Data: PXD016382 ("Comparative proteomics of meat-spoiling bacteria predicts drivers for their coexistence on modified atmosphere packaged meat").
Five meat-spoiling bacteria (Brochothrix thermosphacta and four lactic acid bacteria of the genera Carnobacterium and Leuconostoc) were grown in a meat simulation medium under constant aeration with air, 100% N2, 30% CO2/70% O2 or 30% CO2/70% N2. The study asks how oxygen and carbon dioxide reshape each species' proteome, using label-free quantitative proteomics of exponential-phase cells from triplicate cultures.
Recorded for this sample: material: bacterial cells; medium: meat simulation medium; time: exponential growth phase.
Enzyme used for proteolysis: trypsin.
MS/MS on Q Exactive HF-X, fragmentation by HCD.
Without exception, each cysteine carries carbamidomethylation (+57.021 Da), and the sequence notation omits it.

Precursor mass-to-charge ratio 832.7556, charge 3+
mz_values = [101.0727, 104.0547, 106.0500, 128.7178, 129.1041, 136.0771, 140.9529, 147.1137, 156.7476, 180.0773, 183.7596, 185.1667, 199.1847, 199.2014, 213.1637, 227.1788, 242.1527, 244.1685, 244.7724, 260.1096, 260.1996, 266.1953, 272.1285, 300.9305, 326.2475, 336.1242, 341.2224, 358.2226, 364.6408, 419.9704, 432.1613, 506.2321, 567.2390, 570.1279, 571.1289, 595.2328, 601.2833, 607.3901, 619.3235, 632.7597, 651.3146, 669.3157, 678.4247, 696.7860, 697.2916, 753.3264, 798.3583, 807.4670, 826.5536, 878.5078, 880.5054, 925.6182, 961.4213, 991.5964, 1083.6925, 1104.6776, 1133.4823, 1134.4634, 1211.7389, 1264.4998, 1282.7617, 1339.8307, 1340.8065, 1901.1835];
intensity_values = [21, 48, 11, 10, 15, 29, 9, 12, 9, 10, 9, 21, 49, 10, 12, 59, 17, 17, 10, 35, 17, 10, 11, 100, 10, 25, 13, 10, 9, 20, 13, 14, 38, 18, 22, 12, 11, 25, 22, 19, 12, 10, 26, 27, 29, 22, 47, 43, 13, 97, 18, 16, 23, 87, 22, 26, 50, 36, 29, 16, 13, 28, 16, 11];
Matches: {"M(ox)VHN(deam)GIEYGDMQLIAEAYALLK": "80%", "MVH(ox)N(deam)GIEYGDMQLIAEAYALLK": "15%"}
Protein: 6-phosphogluconate dehydrogenase, decarboxylating (gndA, A0A1D2LDY5)
Protein's organism: Brochothrix thermosphacta
Assignments, taking the likeliest candidate:
- y1, 147.1137
- y2, 260.1996
- y5, 607.3901
- y6, 678.4247
- y7, 807.4670
- y8, 878.5078
- y9, 991.5964
- y10, 1104.6776
- b6, 669.3157
- b7, 798.3583
- b8, 961.4213
- b10, 1133.4823
- b10 2+, 567.2390
- b11, 1264.4998
- b11 2+, 632.7597
- b12 2+, 696.7860
- b13 2+, 753.3264
- y1-H2O, 129.1041
- internal AEA, 272.1285
- internal YGD, 336.1242
- internal GDMQ, 432.1613
- Imm-Q, 101.0727
- Imm-M, 104.0547
- Imm-Y, 136.0771
- b12 2+ iso1, 697.2916